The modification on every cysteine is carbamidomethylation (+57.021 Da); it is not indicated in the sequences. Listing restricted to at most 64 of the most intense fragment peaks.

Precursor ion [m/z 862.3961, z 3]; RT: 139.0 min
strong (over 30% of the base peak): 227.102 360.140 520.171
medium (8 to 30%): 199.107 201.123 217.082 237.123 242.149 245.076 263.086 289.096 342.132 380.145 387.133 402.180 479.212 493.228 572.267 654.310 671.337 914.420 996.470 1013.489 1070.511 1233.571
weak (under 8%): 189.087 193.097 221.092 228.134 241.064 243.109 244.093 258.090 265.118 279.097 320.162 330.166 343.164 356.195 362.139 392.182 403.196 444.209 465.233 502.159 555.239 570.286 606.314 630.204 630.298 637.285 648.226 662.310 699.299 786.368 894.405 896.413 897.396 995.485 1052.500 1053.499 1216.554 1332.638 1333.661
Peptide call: SELNQVDQVGYVTYDILQCPED (prob. 99%)
Modifications: only the fixed ones | Molecular formula: C111H169N27O42S | Calculated mass: 2584.1639 Da | Matched intensity: 90% | Cleavages seen: 15 of 21 | Measured neutral mass: 2584.166 Da | Residues the ladder does not order: S1-E2, T13-L17, E21-D22
Fragment assignments: 360.140: y3 | 520.171: y4 | 227.102: internal-PE | 380.145: internal-TYD | 1013.489: b9 | 199.107: internal-PE-28 | 387.133: internal-CPE | 217.082: b2 | 1070.511: b10 | 245.076: y2-18 | 671.337: b6 | 242.149: internal-LQ | 572.267: b5 | 1233.571: b11 | 342.132: y3-18 | 402.180: internal-LQC | 914.420: b8 | 289.096: internal-QC | 654.310: b6-17 | 479.212: internal-VTYD | 237.123: internal-TY-28 | 201.123: internal-VT | 996.470: b9-17 | 263.086: y2 | 493.228: internal-TYDI | 1216.554: b11-17 | 555.239: b5-17 | 786.368: b7 | 444.209: b4 | 502.159: y4-18 | 897.396: b8-17 | 392.182: internal-YDI | 258.090: internal-CP | 330.166: b3 | 1332.638: b12 | 189.087: a2 | 244.093: internal-DQ | 221.092: internal-GY | 279.097: internal-YD | 995.485: b9-18 | 343.164: internal-QVD | 648.226: y5 | 228.134: internal-LN | 320.162: internal-VGY | 356.195: internal-LNQ | 193.097: internal-GY-28 | 265.118: internal-TY | 896.413: b8-18 | 243.109: internal-NQ | 1052.500: b10-18

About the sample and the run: Sample: Homo sapiens. Conditions of this sample: material: extracellular vesicles from monocyte-derived macrophages. The spectra were recorded with HCD fragmentation.